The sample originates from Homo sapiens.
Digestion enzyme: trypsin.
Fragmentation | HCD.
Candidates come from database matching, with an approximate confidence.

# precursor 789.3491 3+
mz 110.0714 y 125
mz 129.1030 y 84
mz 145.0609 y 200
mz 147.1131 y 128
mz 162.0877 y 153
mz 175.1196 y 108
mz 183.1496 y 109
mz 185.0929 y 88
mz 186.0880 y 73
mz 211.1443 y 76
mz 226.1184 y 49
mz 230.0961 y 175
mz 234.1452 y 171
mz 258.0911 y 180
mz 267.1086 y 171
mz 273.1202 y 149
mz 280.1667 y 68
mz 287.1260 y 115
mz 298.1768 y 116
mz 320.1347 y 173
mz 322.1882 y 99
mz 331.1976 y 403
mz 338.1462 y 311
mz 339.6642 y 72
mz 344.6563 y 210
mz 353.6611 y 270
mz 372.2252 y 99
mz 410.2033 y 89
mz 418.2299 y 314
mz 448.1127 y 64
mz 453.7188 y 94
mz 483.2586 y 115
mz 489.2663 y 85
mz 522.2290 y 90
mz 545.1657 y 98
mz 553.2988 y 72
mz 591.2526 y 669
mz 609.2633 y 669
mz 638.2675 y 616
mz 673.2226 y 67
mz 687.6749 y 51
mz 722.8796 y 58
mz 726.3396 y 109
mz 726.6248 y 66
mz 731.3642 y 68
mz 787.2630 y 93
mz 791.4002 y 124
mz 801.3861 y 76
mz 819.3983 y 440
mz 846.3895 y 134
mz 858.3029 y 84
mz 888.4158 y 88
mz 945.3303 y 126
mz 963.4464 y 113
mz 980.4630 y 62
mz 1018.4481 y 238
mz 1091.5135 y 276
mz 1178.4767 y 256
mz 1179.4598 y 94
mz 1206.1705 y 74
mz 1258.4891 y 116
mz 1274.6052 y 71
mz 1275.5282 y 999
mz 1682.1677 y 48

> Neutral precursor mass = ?
Take the m/z, subtract 1.00728, multiply what remains by 3, and you get 2365.025 Da.

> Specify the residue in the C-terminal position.
Residue: lysine (K).

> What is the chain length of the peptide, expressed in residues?
Number of residues: 23.

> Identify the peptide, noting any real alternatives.
- HEAPSSPISGQPC[+57.0215]GDDQNASPSK (confidence 0.99)

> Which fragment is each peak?
y1 +K 147.1131; y2 +S 234.1452; y3 +P 331.1976; y4 +S 418.2299; y5 +A 489.2663; y7 +QN 731.3642; y8 +D 846.3895; y10 +GD 1018.4481; y11 +C[+57.0215] 1178.4767; y12 +P 1275.5282; y12++ 638.2675; b2 +HE 267.1086; b3 +A 338.1462; b5 +PS 522.2290; b6 +S 609.2633; b7++ +P 353.6611; b8 +I 819.3983; b8++ 410.2033; b9++ +S 453.7188; b10 +G 963.4464; b11 +Q 1091.5135; y1-H2O 129.1030; y12-NH3 1258.4891; b3-H2O 320.1347; b6-H2O 591.2526; b7-H2O++ 344.6563; b8-H2O 801.3861; b9-H2O 888.4158; a8 791.4002; int SG 145.0609; int PI-CO 183.1496; int PS 185.0929; int GQ 186.0880; int PI 211.1443; int QP 226.1184; int PC[+57.0215]-CO 230.0961; int PC[+57.0215] 258.0911; int SGQ 273.1202; int SPI-H2O 280.1667; int SPI 298.1768; int C[+57.0215]GDD 448.1127; int PISGQ 483.2586; int PC[+57.0215]GDD 545.1657; int PC[+57.0215]GDDQ 673.2226; immonium H 110.0714